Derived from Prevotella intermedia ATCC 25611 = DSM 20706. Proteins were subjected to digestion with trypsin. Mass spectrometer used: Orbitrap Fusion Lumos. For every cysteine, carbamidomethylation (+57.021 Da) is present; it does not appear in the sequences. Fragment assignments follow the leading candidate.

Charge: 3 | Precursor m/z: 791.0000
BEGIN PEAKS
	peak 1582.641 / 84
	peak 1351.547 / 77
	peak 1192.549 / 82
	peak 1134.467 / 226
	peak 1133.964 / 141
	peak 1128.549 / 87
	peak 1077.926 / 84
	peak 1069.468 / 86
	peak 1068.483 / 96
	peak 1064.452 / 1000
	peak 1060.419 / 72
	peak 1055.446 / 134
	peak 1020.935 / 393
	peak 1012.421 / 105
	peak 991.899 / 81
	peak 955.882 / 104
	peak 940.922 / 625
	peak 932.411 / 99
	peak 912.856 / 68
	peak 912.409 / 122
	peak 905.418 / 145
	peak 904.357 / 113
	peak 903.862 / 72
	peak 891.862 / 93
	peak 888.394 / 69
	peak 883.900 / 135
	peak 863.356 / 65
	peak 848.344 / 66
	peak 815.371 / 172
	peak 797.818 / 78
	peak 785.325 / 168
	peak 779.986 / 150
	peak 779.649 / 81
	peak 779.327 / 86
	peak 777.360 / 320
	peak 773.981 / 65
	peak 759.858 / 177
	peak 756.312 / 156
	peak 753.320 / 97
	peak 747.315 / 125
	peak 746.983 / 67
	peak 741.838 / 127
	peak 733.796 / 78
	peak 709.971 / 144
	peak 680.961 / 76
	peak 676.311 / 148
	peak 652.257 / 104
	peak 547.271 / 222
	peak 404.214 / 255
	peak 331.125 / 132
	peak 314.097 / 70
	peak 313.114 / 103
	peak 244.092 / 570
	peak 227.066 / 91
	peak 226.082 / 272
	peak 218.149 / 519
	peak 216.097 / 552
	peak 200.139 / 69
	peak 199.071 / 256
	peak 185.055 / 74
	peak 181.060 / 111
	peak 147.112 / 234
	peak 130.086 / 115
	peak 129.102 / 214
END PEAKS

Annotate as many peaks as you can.
147.112 y1 +K
218.149 y2 +A
404.214 y4 +GE
547.271 y5 +E(me)
676.311 y6 +E
777.360 y7 +T
905.418 y8 +Q
1068.483 y9 +Y
741.838 y12^2 +REE
815.371 y13^2 +F
883.900 y14^2 +H
912.409 y15^2 +G
940.922 y16^2 +G
1020.935 y17^2 +C
680.961 y17^3
1064.452 y18^2 +S
709.971 y18^3
244.092 b2 +NE
331.125 b3 +S
652.257 b11^2
733.796 b12^2 +Y
797.818 b13^2 +Q
848.344 b14^2 +T
912.856 b15^2 +E
129.102 y1-18
130.086 y1-17
200.139 y2-18
888.394 y8-17
932.411 y16-17^2
1012.421 y17-17^2
1055.446 y18-18^2
226.082 b2-18
227.066 b2-17
313.114 b3-18
314.097 b3-17
903.862 b15-18^2
904.357 b15-17^2
216.097 a2
785.325 parent-17^3

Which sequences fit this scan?
NESCGGHFREEYQTEE(me)GEAK
Est. probability: 85%
Close rivals: n/a